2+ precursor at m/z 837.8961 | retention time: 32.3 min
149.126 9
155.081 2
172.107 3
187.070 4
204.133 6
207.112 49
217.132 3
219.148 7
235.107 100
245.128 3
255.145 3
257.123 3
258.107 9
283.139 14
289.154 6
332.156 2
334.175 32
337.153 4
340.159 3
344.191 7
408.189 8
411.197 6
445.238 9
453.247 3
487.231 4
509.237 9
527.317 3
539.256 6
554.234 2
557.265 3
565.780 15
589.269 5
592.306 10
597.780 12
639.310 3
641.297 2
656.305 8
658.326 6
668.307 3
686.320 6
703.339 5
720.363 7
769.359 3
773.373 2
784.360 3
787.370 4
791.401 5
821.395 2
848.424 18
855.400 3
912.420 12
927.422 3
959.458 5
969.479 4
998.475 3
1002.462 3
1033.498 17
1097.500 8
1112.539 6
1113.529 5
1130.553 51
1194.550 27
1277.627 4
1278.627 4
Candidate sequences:
- AYVFPGQGAQFTGM[+15.9949]GK [99%]
Calculated mass: 1673.7872 Da
Mass error: -5.7 ppm
Cleavages seen: 11 of 15
Organism: Flavobacterium johnsoniae
Precursor neutral mass: 1673.778 Da
Order taken from the database: A1-Y2, G6-Q7, G13-M14, G15-K16
Assigned peaks:
155.081	int. PG
204.133	y2
207.112	a2
217.132	int. FP-28
235.107	b2
245.128	int. FP
257.123	int. QGA
283.139	int. PGQ
334.175	b3
340.159	int. PGQG
344.191	y4-64
408.189	y4
411.197	int. PGQGA
445.238	y5-64
509.237	y5
539.256	int. PGQGAQ
565.780	y12-64^2
589.269	y12-17^2
592.306	y6-64
597.780	y12^2
656.305	y6
720.363	y7-64
784.360	y7
791.401	y8-64
848.424	y9-64
855.400	y8
912.420	y9
1002.462	b10-17
1033.498	y11-64
1097.500	y11
1130.553	y12-64
1194.550	y12
1277.627	y13-64
1278.627	y13-64+i

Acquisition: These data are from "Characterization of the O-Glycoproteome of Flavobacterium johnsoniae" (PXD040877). Organism: Flavobacterium johnsoniae UW101. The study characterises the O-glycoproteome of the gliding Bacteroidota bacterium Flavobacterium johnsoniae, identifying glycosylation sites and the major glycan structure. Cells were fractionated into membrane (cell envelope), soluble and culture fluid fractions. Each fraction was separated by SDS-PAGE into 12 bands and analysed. Sample conditions: strain: UW101; material: soluble fraction; extract: SDS-PAGE gel bands, trypsin digest. The proteins had been digested by trypsin. Run on Orbitrap Fusion Lumos.